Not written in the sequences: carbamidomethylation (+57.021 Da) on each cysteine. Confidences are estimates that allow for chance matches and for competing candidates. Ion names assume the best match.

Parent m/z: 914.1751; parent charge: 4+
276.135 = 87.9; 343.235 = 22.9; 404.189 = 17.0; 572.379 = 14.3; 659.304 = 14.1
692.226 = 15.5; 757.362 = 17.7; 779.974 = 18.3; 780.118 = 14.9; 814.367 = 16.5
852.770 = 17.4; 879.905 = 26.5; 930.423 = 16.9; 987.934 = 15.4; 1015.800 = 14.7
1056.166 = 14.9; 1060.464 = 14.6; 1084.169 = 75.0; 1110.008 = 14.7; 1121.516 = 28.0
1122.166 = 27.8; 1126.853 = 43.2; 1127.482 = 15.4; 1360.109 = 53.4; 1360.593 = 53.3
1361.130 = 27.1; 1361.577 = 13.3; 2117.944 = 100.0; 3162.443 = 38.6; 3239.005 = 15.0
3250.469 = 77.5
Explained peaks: y21 = 2117.944, b2 = 276.135, y34 = 3250.469, y34^3 = 1084.169, y28^2 = 1360.109, y35^3 = 1126.853, b24^2 = 1121.516, y17^2 = 879.905, y3 = 343.235, y14^2 = 757.362, b3 = 404.189, y18^2 = 930.423, y22^2 = 1110.008, y5 = 572.379, b14-NH3^2 = 659.304
Candidates: {"FQQSTGASKPSAGSTTGSNTGSTTDTDAAHDDKTPVK": "fairly high"}
Modifications: none
Calculated monoisotopic mass: 3652.6725 Da
Protein's organism: Sordaria macrospora
Neutral mass: 3652.671 Da

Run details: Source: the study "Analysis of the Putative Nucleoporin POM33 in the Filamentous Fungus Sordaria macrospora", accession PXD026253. Sample source (organism): Sordaria macrospora. Sample conditions: material: mycelium; medium: biomalt maize medium (BMM), liquid; time: 3 days growth; extract: anti-TagRFP-T pulldown, in-gel tryptic digest. Proteins were subjected to digestion with trypsin. Instrument | Q Exactive HF. Note that fragments of known charge are reported as if singly charged.